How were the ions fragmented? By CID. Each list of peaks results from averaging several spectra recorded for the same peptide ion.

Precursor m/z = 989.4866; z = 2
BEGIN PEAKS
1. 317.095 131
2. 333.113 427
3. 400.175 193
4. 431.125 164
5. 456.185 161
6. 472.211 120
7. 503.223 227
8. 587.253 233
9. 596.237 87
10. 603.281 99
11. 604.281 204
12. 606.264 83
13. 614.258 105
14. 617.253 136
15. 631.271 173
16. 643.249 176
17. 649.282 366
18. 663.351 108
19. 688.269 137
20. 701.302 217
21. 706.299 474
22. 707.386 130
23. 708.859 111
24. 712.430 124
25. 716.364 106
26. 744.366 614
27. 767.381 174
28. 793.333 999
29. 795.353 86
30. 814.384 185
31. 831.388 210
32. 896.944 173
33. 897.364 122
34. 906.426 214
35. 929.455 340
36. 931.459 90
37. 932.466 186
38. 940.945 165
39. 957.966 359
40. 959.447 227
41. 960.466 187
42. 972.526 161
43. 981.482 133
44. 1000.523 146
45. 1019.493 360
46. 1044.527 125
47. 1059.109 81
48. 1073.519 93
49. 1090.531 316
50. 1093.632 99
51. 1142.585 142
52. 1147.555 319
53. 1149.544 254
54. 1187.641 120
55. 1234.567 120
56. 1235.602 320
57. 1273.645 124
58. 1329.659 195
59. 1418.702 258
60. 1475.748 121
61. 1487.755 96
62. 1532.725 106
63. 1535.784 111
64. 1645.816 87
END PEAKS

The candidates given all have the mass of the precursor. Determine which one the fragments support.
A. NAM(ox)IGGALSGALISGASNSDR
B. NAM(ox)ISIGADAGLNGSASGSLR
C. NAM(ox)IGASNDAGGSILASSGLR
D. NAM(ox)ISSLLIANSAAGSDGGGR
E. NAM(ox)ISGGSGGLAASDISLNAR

NAM(ox)IGGALSGALISGASNSDR (A). Matching b and y ions: 22 for A, 6 for B, 7 for C, 5 for D and 7 for E.

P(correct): 99%
Peak identities:
793.333: y8
744.366: b8
706.299: y7
333.113: b3
649.282: y6
1019.493: y10
1147.555: y12
1090.531: y11
1418.702: y15
503.223: b5
959.447: b11
906.426: y9
831.388: b9
1329.659: b15
960.466: b11 M+1
932.466: y20²⁺
814.384: b9-NH3
631.271: b7
896.944: y19²⁺
688.269: y7-H2O
1475.748: y16
1234.567: y13
716.364: a8
1532.725: y17
614.258: b7-NH3
603.281: a7
1487.755: b17
1073.519: y11-NH3
931.459: a11
1645.816: y18